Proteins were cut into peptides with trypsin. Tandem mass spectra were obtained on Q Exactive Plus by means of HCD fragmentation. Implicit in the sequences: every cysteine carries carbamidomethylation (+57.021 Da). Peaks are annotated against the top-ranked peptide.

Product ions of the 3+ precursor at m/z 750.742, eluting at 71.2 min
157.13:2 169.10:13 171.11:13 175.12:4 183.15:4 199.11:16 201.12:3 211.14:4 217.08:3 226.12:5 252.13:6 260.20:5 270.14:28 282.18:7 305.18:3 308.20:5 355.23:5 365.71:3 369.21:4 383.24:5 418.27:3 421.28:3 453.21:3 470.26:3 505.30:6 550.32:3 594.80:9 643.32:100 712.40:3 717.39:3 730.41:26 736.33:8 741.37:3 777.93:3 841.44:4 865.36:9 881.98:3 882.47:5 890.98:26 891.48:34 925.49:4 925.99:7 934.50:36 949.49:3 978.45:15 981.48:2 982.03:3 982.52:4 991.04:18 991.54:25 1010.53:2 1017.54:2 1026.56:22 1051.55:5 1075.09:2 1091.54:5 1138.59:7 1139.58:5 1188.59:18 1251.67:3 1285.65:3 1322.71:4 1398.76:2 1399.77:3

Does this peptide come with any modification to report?
Yes, it bears deamidation on Q7.

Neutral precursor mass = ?
M = (m/z − 1.00728) × 3 = 2249.204 Da.

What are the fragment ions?
260.20 y2 +LK, 418.27 y4 +GT, 505.30 y5 +S, 730.41 y7 +PQ, 365.71 y7 2+, 1398.76 y13, 777.93 y14 2+ +R, 890.98 y16 2+ +PQ[+0.9840], 934.50 y17 2+ +S, 991.04 y18 2+ +L, 1026.56 y19 2+ +A, 1075.09 y20 2+ +P, 199.11 b2 +TP, 270.14 b3 +A, 470.26 b5 +LS, 201.12 y4-NH3 2+, 712.40 y7-H2O, 841.44 y8-NH3, 881.98 y16-H2O 2+, 882.47 y16-NH3 2+, 925.49 y17-H2O 2+, 925.99 y17-NH3 2+, 982.03 y18-H2O 2+, 982.52 y18-NH3 2+, 1017.54 y19-H2O 2+, 252.13 b3-H2O, 171.11 a2, 169.10 internal PA, 183.15 internal PL-CO, 211.14 internal PL, 226.12 internal QP, 282.18 internal PAL, 369.21 internal PALS, 891.48 y16 2+ 13C, 991.54 y18 2+ 13C, 1399.77 y13 13C

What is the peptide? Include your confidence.
TPALSPQ[+0.9840]RPLTTQQPQSGTLK - 90%

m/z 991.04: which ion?
m/z 991.04 is due to y18 2+, that is, the last 18 residues (LSPQRPLTTQQPQSGTLK), charge 2+.

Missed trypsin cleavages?
No, none.